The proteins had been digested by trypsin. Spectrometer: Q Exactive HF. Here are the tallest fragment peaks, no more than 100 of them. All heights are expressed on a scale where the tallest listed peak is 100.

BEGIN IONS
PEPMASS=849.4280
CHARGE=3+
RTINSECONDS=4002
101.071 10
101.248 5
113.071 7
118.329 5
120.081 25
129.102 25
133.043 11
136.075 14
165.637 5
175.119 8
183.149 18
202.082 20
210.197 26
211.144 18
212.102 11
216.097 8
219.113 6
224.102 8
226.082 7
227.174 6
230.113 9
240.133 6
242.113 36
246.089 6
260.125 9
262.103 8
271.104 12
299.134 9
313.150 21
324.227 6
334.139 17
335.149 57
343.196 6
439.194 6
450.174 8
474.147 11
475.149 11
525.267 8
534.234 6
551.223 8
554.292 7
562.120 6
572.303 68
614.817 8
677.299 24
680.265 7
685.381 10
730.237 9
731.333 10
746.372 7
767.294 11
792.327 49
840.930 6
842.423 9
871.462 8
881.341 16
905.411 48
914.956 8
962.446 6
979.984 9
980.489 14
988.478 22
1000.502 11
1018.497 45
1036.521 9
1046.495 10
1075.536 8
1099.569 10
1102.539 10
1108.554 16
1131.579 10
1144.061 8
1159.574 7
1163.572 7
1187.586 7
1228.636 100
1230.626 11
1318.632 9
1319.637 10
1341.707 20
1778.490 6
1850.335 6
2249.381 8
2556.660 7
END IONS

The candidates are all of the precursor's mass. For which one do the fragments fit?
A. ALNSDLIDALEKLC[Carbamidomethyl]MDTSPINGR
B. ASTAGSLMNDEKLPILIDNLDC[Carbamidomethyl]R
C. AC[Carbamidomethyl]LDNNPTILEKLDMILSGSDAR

B
Matched b and y ion counts: 2 for A, 17 for B and 1 for C.

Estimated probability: 99%
Interpreted peaks: 175.119 -> y1+ | 335.149 -> y2+ | 450.174 -> y3+ | 677.299 -> y5+ | 792.327 -> y6+ | 905.411 -> y7+ | 1018.497 -> y8+ | 1131.579 -> y9+ | 1228.636 -> y10+ | 614.817 -> y10++ | 1341.707 -> y11+ | 979.984 -> y16++ | 1036.521 -> y17++ | 1108.554 -> y19++ | 1144.061 -> y20++ | 260.125 -> b3+ | 1318.632 -> b13+ | 1000.502 -> y8-H2O+ | 1099.569 -> y19-H2O++ | 242.113 -> b3-H2O+ | 313.150 -> b4-H2O+ | 183.149 -> int LP-CO | 211.144 -> int LP | 212.102 -> int TAG-H2O | 216.097 -> int AGS | 227.174 -> int IL | 230.113 -> int TAG | 246.089 -> int MN | 324.227 -> int LPI | 133.043 -> imm. C(cam) | 980.489 -> y16++ 13C | 1319.637 -> b13+ 13C